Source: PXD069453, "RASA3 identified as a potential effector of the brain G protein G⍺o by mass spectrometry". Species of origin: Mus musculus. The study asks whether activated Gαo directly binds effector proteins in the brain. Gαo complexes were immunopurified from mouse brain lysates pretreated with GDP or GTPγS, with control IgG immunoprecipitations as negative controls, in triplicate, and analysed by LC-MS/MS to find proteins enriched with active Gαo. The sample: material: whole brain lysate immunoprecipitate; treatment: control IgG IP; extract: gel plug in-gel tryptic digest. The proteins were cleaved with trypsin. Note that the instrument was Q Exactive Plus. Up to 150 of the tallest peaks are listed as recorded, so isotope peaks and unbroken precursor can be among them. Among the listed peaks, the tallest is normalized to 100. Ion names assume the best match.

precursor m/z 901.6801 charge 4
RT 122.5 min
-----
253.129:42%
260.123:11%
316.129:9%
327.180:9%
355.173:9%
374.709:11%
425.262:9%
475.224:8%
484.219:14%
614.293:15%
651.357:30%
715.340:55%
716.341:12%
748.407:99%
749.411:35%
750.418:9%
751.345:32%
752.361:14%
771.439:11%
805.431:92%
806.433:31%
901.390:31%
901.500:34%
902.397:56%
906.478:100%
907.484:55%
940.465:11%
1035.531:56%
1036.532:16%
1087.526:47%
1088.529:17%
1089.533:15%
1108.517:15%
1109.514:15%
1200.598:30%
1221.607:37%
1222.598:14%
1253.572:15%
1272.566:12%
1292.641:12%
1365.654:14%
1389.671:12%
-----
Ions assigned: 906.478 = y8, 748.407 = y6, 805.431 = y7, 1035.531 = y9, 715.340 = b6, 907.484 = y8 M+1, 1221.607 = y10, 749.411 = y6 M+1, 806.433 = y7 M+1, 651.357 = y5, 1036.532 = y9 M+1, 614.293 = b5, 484.219 = int(PAWE), 716.341 = b6 M+1, 1292.641 = y11, 374.709 = y6²⁺, 750.418 = y6 M+2, 316.129 = int(WE), 425.262 = y3
Best hit: LSEFHTPEDSQSC[Carbamidomethyl]KPLGGPFPAWETGPPELHR (prob. 90%)
Precursor error: +0.7 ppm
Intensity explained: 60%
Protein: Sorbin and SH3 domain containing 1 (Sorbs1, A0A5F8MPJ2)
Protein positions: 1064-1095
Taxon: Mus musculus
Observed mass: 3602.691 Da
Order taken from the database: L1-H5, P7-P21, P28-E29, L30-R32